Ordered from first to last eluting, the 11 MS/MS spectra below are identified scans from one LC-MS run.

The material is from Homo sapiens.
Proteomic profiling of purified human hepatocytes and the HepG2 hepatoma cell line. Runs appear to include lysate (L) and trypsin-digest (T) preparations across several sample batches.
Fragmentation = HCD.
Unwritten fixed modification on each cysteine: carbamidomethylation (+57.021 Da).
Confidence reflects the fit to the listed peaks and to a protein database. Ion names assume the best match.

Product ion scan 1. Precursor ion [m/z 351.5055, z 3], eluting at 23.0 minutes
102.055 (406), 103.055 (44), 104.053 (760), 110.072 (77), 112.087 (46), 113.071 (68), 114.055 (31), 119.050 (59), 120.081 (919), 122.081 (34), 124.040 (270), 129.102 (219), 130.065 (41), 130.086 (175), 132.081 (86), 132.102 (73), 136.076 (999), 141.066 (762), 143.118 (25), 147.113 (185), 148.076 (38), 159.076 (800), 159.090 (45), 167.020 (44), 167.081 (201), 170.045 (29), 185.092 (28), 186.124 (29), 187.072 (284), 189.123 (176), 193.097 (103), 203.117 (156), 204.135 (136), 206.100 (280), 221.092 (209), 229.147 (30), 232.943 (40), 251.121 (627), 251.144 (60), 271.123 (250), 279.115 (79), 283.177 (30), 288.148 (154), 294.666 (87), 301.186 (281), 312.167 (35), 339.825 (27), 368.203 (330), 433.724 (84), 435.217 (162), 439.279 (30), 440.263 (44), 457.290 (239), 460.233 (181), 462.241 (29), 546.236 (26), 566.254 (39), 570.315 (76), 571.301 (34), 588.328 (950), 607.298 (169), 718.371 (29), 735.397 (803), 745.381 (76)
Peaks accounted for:
102.055: immonium E
104.053: immonium M
112.087: immonium R-NH3
120.081: immonium F
129.102: y1-H2O
130.086: y1-NH3
147.113: y1
159.076: a2
186.124: y2-H2O
187.072: b2
204.135: y2
229.147: y4++
251.121: int(MF-CO)
279.115: int(MF)
283.177: y3-H2O
288.148: int(MR)
294.666: y5++
301.186: y3
368.203: y6++
433.724: y7++
435.217: int(FMR)
439.279: y4-H2O
440.263: y4-NH3
457.290: y4
566.254: int(MFMR)
571.301: y5-NH3
588.328: y5
718.371: y6-NH3
735.397: y6
Proposed peptide: GEMFMRPGK, 0.99
Molecular formula: C45H73N13O12S2
Monoisotopic mass: 1051.4943 Da
Cleavages seen: 7 of 8
Protein: Cytochrome c1, heme protein, mitochondrial (CYC1, P08574)

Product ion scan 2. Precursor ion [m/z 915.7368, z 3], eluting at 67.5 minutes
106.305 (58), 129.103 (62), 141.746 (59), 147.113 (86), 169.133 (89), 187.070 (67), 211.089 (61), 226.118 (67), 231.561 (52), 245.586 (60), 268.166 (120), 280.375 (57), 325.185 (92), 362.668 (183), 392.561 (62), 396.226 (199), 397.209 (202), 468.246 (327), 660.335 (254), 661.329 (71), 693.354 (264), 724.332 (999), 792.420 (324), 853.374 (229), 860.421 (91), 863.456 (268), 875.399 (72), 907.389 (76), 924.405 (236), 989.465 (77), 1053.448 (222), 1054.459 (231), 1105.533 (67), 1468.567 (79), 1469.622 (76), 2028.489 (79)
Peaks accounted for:
129.103: y1-H2O
147.113: y1
169.133: a2
187.070: int(GE)
226.118: int(PQ)
268.166: b3
325.185: int(PQV)
362.668: y6++
397.209: b4
468.246: b5
660.335: y6-CH4SO
693.354: b7
724.332: y6
792.420: b8
853.374: y7
863.456: b9
907.389: y8-NH3
924.405: y8
1053.448: y9
1054.459: y9 13C
1468.567: y14
Proposed peptide: PVAEAPQVAGGQGDGGDGEEAEPEGM(ox)FK, 0.90
Molecular formula: C114H173N31O46S
Monoisotopic mass: 2744.1872 Da
Cleavages seen: 12 of 27
Protein: Transmembrane protease serine 6 (TMPRSS6, Q8IU80)

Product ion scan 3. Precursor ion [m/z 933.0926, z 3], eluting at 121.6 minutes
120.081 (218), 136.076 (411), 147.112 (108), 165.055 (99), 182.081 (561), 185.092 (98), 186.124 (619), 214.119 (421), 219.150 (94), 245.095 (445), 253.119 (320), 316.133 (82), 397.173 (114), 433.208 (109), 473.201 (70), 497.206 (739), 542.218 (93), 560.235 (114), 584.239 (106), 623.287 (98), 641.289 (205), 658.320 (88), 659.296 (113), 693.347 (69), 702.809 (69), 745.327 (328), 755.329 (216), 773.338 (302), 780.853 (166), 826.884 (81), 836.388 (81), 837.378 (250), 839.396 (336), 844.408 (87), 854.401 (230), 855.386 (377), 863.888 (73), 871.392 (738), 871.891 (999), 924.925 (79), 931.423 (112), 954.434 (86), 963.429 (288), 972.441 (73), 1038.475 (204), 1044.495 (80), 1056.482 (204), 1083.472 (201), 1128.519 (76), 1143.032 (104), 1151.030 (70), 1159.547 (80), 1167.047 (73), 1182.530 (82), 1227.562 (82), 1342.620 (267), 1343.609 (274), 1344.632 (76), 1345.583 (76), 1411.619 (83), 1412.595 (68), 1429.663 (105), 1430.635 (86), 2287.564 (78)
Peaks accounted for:
136.076: immonium Y
182.081: y1
185.092: int(PS)
186.124: a2
214.119: b2
245.095: int(PM(ox))
253.119: y2
316.133: int(PM(ox)A)
397.173: int(PPSD)
433.208: y4-CH4SO
497.206: y4
560.235: int(PPSDY)
584.239: y5
641.289: b7-NH3
658.320: b7
755.329: b8-H2O
773.338: b8
839.396: y15-CH4SO++
854.401: b9-H2O
855.386: b9-NH3
871.392: y15++
871.891: y15++ 13C
954.434: y8
963.429: y17++
1038.475: b11-H2O
1056.482: b11
1083.472: y9
1151.030: b22++
1182.530: y10
1345.583: y11
Proposed peptide: NVSAGTQDVPSPPSDYVERVDSPM(ox)AY, 0.99
Molecular formula: C119H181N31O45S
Monoisotopic mass: 2796.2549 Da
Cleavages seen: 13 of 25
Protein: Occludin (OCLN, Q16625)

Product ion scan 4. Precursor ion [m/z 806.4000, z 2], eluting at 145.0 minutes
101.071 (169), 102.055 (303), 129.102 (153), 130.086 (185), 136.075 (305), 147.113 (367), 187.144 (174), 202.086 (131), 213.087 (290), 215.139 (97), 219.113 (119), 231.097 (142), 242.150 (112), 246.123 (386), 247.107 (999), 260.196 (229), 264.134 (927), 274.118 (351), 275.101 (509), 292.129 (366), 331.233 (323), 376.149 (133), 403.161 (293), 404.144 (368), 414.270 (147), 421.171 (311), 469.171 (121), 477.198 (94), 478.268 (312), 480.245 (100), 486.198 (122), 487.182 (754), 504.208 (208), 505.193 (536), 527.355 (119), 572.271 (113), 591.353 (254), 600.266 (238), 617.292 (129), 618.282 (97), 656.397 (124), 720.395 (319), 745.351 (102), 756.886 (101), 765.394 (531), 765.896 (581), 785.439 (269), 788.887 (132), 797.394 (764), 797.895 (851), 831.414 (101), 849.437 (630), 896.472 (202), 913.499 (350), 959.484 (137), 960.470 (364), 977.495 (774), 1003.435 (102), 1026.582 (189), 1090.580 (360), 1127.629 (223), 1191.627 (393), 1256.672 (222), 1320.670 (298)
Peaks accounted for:
101.071: a1
102.055: immonium E
129.102: y1-H2O
130.086: y1-NH3
136.075: immonium Y
147.113: y1
187.144: int(TL-CO)
213.087: int(ET-H2O)
215.139: int(TL)
231.097: int(ET)
242.150: int(LQ)
260.196: y2
264.134: a2
274.118: b2-H2O
275.101: b2-NH3
292.129: b2
331.233: y3
403.161: b3-H2O
404.144: b3-NH3
414.270: y4-CH4SO
421.171: b3
478.268: y4
480.245: y8-H2O++
504.208: b4-H2O
505.193: b4-NH3
527.355: y5-CH4SO
591.353: y5
617.292: b5-H2O
618.282: b5-NH3
656.397: y6-CH4SO
720.395: y6
745.351: b6-H2O
785.439: y7-CH4SO
797.394: p-H2O++
797.895: p-H2O++ 13C
849.437: y7
913.499: y8-CH4SO
959.484: y8-H2O
960.470: y8-NH3
977.495: y8
1003.435: b8-H2O
1026.582: y9-CH4SO
1090.580: y9
1127.629: y10-CH4SO
1191.627: y10
1256.672: y11-CH4SO
1320.670: y11
Proposed peptide: QYETLQEELM(ox)ALK, 0.99
Molecular formula: C70H114N16O25S
Monoisotopic mass: 1610.7862 Da
Cleavages seen: 11 of 12
Protein: Keratin, type I cytoskeletal 9 (KRT9, P35527)

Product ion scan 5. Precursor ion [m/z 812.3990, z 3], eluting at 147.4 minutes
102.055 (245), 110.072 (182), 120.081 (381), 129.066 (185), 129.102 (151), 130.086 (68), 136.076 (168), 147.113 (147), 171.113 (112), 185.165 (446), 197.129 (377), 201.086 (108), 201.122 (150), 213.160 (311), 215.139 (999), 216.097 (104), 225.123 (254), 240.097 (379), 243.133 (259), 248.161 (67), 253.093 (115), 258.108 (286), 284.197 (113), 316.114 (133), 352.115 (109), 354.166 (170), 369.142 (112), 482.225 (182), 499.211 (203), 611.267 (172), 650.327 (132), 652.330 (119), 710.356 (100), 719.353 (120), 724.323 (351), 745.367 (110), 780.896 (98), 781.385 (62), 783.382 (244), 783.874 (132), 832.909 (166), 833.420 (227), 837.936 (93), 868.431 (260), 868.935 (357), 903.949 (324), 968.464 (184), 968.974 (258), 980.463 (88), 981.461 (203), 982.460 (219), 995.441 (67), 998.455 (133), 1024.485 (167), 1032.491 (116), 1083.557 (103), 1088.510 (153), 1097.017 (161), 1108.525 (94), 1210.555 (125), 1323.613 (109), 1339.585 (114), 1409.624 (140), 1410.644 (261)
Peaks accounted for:
102.055: a1
110.072: immonium H
171.113: int(AV)
201.086: int(EA)
201.122: int(LS)
215.139: a2
216.097: int(SQ)
225.123: b2-H2O
240.097: int(EQ-H2O)
243.133: b2
253.093: int(HD)
258.108: int(EQ)
354.166: b3-H2O
482.225: b4-H2O
499.211: y4
611.267: b5-H2O
710.356: y12-NH3++
724.323: y6
783.382: y13++
832.909: y14++
868.431: y15++
868.935: y15++ 13C
903.949: y16++
968.464: y17++
968.974: b17++
981.461: b9-H2O
982.460: b9-H2O 13C
995.441: y8
1032.491: y18++
1088.510: y19-NH3++
1097.017: y19++
1108.525: y9
1323.613: y11
Proposed peptide: EIEQEAAVELSQLRDPQHDLD, 0.99
Molecular formula: C102H163N29O40
Monoisotopic mass: 2434.1612 Da
Cleavages seen: 12 of 20
Protein: Cytochrome b-c1 complex subunit Rieske, mitochondrial (UQCRFS1, P47985)

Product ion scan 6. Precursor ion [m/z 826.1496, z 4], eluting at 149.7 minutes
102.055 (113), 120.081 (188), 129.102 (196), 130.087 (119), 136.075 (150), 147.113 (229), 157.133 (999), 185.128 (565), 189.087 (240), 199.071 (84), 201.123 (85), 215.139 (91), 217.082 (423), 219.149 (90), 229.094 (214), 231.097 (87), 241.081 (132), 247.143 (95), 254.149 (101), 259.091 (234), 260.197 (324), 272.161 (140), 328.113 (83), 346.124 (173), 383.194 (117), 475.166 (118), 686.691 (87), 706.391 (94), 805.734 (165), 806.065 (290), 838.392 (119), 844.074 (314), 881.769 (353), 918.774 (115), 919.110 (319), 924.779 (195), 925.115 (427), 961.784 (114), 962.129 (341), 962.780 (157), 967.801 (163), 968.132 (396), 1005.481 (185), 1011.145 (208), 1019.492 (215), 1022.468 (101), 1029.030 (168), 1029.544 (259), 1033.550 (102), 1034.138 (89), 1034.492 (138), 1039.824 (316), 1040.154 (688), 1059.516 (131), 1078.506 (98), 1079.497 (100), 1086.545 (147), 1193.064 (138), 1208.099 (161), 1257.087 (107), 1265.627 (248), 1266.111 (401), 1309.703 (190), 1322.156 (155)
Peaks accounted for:
102.055: immonium E
129.102: y1-H2O
130.087: y1-NH3
136.075: immonium Y
147.113: y1
157.133: a2
185.128: b2
254.149: b3-H2O
260.197: y2
272.161: b3
328.113: int(SEE-H2O)
346.124: int(SEE)
383.194: b4-H2O
475.166: int(SEEE)
805.734: y20+++
806.065: y20+++ 13C
844.074: y21+++
881.769: y22+++
924.779: y23+++
925.115: y23+++ 13C
967.801: y24+++
968.132: y24+++ 13C
1029.030: y17++
1039.824: y26+++
1040.154: y26+++ 13C
1086.545: y18++
1208.099: y20++
1257.087: y21-NH3++
1265.627: y21++
1322.156: y22++
Proposed peptide: ALSEEELDNEDYYSLLNVRREASSEELK, 0.90
Molecular formula: C140H221N37O55
Monoisotopic mass: 3300.5634 Da
Cleavages seen: 11 of 27
Protein: DnaJ homolog subfamily C member 11 (DNAJC11, Q9NVH1)

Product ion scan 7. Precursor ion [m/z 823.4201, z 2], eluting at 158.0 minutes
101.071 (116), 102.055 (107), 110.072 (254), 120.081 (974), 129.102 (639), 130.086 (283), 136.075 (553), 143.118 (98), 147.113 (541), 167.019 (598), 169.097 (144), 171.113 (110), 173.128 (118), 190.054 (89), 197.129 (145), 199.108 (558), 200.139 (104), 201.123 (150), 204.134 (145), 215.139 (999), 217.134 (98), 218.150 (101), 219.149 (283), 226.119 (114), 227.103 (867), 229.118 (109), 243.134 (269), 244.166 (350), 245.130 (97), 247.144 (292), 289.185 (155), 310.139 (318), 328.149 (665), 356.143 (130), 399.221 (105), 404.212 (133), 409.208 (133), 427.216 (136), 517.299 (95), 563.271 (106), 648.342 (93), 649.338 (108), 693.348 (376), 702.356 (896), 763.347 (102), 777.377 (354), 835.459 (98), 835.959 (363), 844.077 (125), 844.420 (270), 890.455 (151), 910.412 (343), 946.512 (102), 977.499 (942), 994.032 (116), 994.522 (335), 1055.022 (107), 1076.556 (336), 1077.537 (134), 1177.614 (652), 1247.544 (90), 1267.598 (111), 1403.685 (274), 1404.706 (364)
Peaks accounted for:
102.055: a1
129.102: y1-H2O
130.086: y1-NH3
147.113: y1
200.139: y2-H2O
201.123: y2-NH3
215.139: a2
218.150: y2
243.134: b2
289.185: y3
310.139: int(PET-H2O)
328.149: int(PET)
404.212: y4
427.216: int(PETV)
517.299: y5
648.342: y6
693.348: y13-H2O++
702.356: y13++
777.377: y7
890.455: y8
977.499: y9
1076.556: y10
1177.614: y11
1403.685: y13
Proposed peptide: EIPETVSLEMLDAAK, 0.99
Molecular formula: C71H120N16O26S
Monoisotopic mass: 1644.8280 Da
Cleavages seen: 12 of 14
Protein: Protein FAM162A (FAM162A, Q96A26)

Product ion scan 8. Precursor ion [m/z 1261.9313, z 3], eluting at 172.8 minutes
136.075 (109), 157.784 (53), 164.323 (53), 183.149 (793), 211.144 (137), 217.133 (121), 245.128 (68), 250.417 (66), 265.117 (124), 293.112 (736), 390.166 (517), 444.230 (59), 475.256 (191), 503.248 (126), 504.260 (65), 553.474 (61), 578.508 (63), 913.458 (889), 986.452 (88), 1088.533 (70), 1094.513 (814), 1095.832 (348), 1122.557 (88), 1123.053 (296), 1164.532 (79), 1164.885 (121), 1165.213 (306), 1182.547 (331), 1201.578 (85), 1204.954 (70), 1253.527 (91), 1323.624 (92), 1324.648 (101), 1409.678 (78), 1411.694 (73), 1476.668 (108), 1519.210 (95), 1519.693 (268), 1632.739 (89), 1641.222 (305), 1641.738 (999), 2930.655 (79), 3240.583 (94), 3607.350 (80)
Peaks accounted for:
136.075: immonium Y
265.117: a2
293.112: b2
390.166: b3
475.256: a4
503.248: b4
913.458: y8
1122.557: y21++
1164.532: y11-H2O
1182.547: y11
1201.578: y23++
1253.527: b11
1409.678: y13
1519.210: y29++
1632.739: y31-NH3++
Proposed peptide: YEPIPFSSSMNESAPTGITDHIVQGPDPNLEESPK, 0.90
Molecular formula: C165H251N41O59S
Monoisotopic mass: 3782.7622 Da
Cleavages seen: 10 of 34
Protein: OCIA domain-containing protein 1 (OCIAD1, Q9NX40)

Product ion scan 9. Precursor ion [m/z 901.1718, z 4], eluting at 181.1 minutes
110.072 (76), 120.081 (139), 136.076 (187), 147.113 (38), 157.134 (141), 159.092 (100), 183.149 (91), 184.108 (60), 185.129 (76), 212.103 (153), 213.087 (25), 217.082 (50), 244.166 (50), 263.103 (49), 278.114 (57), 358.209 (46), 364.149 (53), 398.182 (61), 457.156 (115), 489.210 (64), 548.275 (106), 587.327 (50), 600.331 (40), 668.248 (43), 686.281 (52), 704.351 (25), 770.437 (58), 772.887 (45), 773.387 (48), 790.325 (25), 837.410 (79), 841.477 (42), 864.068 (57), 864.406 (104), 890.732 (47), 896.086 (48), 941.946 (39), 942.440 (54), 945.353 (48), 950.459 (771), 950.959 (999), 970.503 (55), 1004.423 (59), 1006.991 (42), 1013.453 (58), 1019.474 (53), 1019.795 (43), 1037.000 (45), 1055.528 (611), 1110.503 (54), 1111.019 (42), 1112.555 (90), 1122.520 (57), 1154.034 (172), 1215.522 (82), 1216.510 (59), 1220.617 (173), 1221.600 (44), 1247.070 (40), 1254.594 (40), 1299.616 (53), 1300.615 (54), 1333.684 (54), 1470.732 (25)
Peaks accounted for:
120.081: immonium F
136.076: immonium Y
157.134: a2
159.092: immonium W
184.108: int(PN-CO)
185.129: b2
212.103: int(PN)
213.087: int(PD)
217.082: int(DT)
263.103: int(FD)
278.114: int(NY)
364.149: int(FDT)
457.156: int(PDED)
489.210: int(PNYN)
548.275: b5
587.327: y6
668.248: int(PDEDPN)
772.887: y15++
773.387: y8
837.410: y16++
941.946: y18-NH3++
942.440: y9-NH3
950.459: y18++
950.959: y18++ 13C
1004.423: b9
1006.991: y19++
1055.528: y20++
1112.555: y21++
1215.522: b11
1299.616: y24++
Proposed peptide: AIFDTPDEDPNYNPLPEERPGGFAWGEGQRLGG, 0.90
Molecular formula: C160H229N43O53
Monoisotopic mass: 3600.6546 Da
Cleavages seen: 12 of 32
Protein: Derlin-2 (DERL2, Q9GZP9)

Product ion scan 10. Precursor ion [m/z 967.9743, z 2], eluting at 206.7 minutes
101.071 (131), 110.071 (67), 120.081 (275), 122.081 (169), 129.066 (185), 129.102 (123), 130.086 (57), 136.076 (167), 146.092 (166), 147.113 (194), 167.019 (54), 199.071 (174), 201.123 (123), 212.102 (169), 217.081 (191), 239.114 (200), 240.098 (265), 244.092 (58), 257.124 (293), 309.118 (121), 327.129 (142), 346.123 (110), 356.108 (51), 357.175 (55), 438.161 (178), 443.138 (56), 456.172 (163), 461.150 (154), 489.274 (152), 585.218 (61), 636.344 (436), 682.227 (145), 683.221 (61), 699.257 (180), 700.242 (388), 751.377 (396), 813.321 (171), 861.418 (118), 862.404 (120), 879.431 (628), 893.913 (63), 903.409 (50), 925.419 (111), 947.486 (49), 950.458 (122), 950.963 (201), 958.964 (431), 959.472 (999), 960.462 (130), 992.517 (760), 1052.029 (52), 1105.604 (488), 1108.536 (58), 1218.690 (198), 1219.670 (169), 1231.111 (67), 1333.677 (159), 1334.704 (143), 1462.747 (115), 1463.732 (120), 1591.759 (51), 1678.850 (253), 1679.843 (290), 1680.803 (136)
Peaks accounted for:
101.071: a1
120.081: immonium F
199.071: int(SE-H2O)
217.081: int(SE)
239.114: b2-H2O
240.098: b2-NH3
244.092: int(QD)
257.124: b2
327.129: b3-NH3
346.123: int(SEE)
357.175: int(LQD)
456.172: b4-NH3
461.150: int(SEED)
489.274: y4
585.218: b5-NH3
636.344: y5
699.257: b6-H2O
700.242: b6-NH3
751.377: y6
813.321: b7-NH3
861.418: y7-H2O
862.404: y7-NH3
879.431: y7
893.913: b15-NH3++
925.419: b8-H2O
958.964: p-H2O++
959.472: p-NH3++
992.517: y8
1105.604: y9
1218.690: y10
1462.747: y12
1678.850: y14
1679.843: y14 13C
Proposed peptide: QQSEEDLLLQDFSRNL, 0.99
Molecular formula: C82H131N23O31
Monoisotopic mass: 1933.9381 Da
Cleavages seen: 9 of 15
Protein: Translocon-associated protein subunit gamma (SSR3, Q9UNL2)

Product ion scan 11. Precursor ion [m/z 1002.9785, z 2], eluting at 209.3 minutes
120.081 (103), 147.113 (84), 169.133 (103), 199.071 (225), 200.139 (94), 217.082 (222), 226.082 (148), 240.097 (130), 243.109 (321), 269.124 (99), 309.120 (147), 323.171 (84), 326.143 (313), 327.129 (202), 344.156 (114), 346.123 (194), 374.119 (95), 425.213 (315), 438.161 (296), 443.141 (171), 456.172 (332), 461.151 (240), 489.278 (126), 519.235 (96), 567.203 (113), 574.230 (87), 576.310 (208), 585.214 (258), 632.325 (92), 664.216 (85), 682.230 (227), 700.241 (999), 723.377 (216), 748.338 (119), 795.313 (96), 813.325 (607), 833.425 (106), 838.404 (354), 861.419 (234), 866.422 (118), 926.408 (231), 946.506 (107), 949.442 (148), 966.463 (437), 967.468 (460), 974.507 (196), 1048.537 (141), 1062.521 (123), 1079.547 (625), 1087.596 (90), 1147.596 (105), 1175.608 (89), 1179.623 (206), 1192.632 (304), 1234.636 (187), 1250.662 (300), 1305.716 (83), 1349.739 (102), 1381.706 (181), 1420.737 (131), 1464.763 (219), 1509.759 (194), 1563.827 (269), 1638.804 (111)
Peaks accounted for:
120.081: immonium F
199.071: int(SE-H2O)
217.082: int(SE)
240.097: b2
309.120: b3-H2O
327.129: b3
346.123: int(SEE)
374.119: int(EED)
438.161: b4-H2O
456.172: b4
461.151: int(SEED)
489.278: y4
567.203: b5-H2O
576.310: y5
585.214: b5
682.230: b6-H2O
700.241: b6
723.377: y6
795.313: b7-H2O
813.325: b7
838.404: y7
926.408: b8
949.442: y8-NH3
966.463: y8
967.468: y8 13C
1062.521: y9-NH3
1079.547: y9
1175.608: y10-NH3
1192.632: y10
1305.716: y11
1420.737: y12
Proposed peptide: (pyro)-QQSEEDLLLQDFSRNLS, 0.99
Molecular formula: C85H133N23O33
Monoisotopic mass: 2003.9436 Da
Cleavages seen: 12 of 16
Protein: Translocon-associated protein subunit gamma (SSR3, Q9UNL2)